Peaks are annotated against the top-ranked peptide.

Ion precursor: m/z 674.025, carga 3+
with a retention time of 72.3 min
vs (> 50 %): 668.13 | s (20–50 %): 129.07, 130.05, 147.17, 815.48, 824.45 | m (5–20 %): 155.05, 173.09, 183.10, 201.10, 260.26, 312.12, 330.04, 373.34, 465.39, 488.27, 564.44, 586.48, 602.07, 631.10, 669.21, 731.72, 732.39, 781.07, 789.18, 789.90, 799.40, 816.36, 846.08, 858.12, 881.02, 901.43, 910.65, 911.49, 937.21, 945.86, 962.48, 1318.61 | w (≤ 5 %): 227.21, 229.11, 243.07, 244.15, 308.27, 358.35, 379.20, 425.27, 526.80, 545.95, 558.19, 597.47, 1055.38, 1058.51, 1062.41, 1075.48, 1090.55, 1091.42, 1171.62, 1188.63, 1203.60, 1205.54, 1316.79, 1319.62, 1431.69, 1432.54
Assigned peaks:
mz,ion
147.17,y(1)
260.26,y(2)
373.34,y(3)
488.27,y(4)
465.39,y(8)++
1058.51,y(9)
1171.62,y(10)
586.48,y(10)++
732.39,y(12)++
789.90,y(13)++
846.08,y(14)++
910.65,y(15)++
631.10,y(16)+++
201.10,b(2)
330.04,b(3)
558.19,b(5)
962.48,b(8)
824.45,b(14)++
881.02,b(15)++
129.07,y(1)-H2O
1316.79,y(11)-H2O
183.10,b(2)-H2O
312.12,b(3)-H2O
815.48,b(14)-H2O++
173.09,a(2)
Putative peptide: EAELDKYLEGRVEDIIK (prob. 99%)
Theoretical neutral mass: 2019.0524 Da | Share of listed intensity explained: 54% | Cleavages seen: 12 of 16 | Observed mass: 2019.053 Da | Order not shown by the fragments: K6-Y7, G10-E13

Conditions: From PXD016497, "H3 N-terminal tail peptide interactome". Derived from Xenopus laevis. The study asks why the histone variant H3.3, and in particular its serine 31, is required for Xenopus gastrulation. Biotinylated H3.3 N-terminal tail peptides (wild type, S31A, phospho-mimic S31D) were used as baits in pull-downs from interphase or mitotic Xenopus egg extracts to identify proteins attracted or repelled by the S31 change. The sample: material: egg extract; extract: biotinylated H3.3 N-terminal tail peptide pull-down, streptavidin beads. Digest: trypsin. Instrument: Orbitrap Fusion; fragmentation: HCD. Fragments were measured at unit resolution, so match them within 0.5 m/z.